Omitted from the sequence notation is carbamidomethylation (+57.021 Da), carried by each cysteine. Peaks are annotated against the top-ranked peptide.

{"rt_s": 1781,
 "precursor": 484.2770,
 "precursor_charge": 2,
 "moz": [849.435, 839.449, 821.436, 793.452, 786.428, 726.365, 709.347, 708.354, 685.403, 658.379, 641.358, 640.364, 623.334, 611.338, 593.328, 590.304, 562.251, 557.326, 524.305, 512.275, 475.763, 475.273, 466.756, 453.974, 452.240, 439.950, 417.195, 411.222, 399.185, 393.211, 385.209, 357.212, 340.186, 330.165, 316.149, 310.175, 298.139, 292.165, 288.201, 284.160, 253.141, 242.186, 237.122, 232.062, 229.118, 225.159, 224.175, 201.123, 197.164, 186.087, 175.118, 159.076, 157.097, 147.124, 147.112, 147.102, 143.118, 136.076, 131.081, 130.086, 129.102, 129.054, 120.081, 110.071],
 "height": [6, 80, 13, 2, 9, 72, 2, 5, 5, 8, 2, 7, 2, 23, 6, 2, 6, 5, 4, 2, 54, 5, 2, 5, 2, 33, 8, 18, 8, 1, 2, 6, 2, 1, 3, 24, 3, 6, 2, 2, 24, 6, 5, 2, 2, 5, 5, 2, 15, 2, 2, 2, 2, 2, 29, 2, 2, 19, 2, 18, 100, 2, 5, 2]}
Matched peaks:
129.102,y1-H2O
130.086,y1-NH3
136.076,Imm-Y
147.112,y1
201.123,SL internal
224.175,b2-H2O
225.159,b2-NH3
229.118,LD internal
242.186,b2
292.165,y2-H2O
298.139,LDS-H2O internal
310.175,y2
316.149,LDS internal
340.186,b3-NH3
357.212,b3
393.211,y3-H2O
411.222,y3
417.195,DSLT internal
475.273,prec-H2O++
475.763,prec-NH3++
524.305,y4
557.326,b5
593.328,y5-H2O
611.338,y5
640.364,b6-H2O
658.379,b6
708.354,y6-H2O
726.365,y6
821.436,b7
839.449,y7
Proposed sequence: KLDSLTYK
Confidence: confident, 99%
Modifications: none; Molecular formula: C44H74N10O14; Matched intensity: 77%; Species: Homo sapiens; Measured neutral mass: 966.539 Da; Order taken from the database: none

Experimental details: Organism(s): Homo sapiens. Fragmentation technique: HCD.